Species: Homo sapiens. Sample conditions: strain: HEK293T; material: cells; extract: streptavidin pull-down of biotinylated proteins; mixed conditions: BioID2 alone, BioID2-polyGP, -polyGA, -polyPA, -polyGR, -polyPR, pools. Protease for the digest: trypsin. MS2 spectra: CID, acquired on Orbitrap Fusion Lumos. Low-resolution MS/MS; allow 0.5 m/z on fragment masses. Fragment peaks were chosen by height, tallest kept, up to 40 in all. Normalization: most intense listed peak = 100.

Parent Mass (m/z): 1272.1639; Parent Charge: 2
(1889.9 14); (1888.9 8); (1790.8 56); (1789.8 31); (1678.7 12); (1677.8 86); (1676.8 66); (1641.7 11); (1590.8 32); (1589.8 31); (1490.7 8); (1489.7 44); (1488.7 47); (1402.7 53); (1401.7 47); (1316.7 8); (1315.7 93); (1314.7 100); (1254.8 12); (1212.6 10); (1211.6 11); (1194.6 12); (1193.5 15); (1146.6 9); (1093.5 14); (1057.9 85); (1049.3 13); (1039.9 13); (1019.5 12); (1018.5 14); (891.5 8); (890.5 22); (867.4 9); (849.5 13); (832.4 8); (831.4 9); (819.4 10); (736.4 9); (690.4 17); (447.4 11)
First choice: LGSTAPQVLSTSSPAQQAENEAK[TMT6plex]
P(correct): 0.99
PTMs: a TMT 6/10/11-plex tag on K23
Precursor error: +2.2 ppm
Explained intensity: 68%
Cleavages seen: 15 of 22
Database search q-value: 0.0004
Protein match: NSFL1 cofactor p47 (NSFL1C, Q9UNZ2)
Taxon: Homo sapiens
Order not shown by the fragments: L1-T4, P6-Q7, P14-A15, N20-E21, A22-K23
Ion assignments:
ion	m/z
y2	447.4
y4	690.4
b8-H2O	736.4
y5	819.4
b9-H2O	849.5
b9	867.4
y6	890.5
y6 13C	891.5
y7	1018.5
y18++	1057.9
y19++	1093.5
y8	1146.6
b13-H2O	1211.6
y10	1314.7
y10 13C	1315.7
y11	1401.7
y12	1488.7
y12 13C	1489.7
y13	1589.8
y13 13C	1590.8
y14	1676.8
y15	1789.8
y16	1888.9